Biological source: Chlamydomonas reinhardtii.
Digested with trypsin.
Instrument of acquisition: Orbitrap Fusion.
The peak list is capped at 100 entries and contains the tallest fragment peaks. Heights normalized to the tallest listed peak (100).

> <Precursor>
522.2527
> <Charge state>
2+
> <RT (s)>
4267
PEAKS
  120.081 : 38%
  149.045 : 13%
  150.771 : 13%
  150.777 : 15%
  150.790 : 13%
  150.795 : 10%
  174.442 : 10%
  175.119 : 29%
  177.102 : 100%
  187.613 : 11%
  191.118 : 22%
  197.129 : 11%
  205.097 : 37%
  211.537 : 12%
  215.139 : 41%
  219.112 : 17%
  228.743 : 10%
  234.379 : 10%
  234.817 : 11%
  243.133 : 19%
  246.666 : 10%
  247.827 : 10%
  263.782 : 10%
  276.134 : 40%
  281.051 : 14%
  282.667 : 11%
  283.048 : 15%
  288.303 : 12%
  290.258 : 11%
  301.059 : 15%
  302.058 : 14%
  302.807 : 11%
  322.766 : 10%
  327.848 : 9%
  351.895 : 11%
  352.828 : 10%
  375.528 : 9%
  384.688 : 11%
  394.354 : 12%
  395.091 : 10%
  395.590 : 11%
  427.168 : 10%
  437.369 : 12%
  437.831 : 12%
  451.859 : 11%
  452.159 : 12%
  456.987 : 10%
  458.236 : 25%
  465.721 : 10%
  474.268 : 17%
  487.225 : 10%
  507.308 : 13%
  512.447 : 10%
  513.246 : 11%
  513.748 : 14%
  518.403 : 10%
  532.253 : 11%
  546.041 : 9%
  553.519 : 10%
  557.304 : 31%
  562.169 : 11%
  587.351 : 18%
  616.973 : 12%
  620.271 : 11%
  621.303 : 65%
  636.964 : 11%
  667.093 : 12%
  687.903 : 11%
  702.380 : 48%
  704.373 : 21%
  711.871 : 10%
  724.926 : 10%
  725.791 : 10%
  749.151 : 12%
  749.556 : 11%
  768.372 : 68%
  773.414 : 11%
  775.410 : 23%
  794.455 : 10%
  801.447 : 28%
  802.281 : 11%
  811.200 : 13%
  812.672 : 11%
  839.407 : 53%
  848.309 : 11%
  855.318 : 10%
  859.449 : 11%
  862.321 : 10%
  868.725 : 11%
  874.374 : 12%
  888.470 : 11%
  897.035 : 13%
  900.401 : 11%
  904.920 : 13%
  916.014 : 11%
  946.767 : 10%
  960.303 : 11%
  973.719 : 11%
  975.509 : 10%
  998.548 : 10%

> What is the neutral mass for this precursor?
The m/z less the proton mass (1.00728), all multiplied by 2, is 1042.491 Da.

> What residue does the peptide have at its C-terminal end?
R (arginine).

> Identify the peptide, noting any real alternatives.
  GFAFVEM(ox)AR - 98%

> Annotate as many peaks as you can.
177.102 -> a2+, 768.372 -> y6+, 621.303 -> y5+, 839.407 -> y7+, 276.134 -> b3+, 120.081 -> imm(F), 205.097 -> b2+, 557.304 -> y5-CH4SO+, 175.119 -> y1+, 458.236 -> y4-CH4SO+, 775.410 -> y7-CH4SO+, 704.373 -> y6-CH4SO+, 513.748 -> parent-H2O++ isotope, 384.688 -> y6++, 513.246 -> parent-H2O++

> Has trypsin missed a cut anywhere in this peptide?
No site was missed.

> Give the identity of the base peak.
That peak, m/z 177.102, is a2+: the first 2 residues (GF), charge 1+, minus CO.

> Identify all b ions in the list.
b2 and b3.

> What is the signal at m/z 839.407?
The peak at m/z 839.407 is y7+: the last 7 residues (AFVEMAR), charge 1+.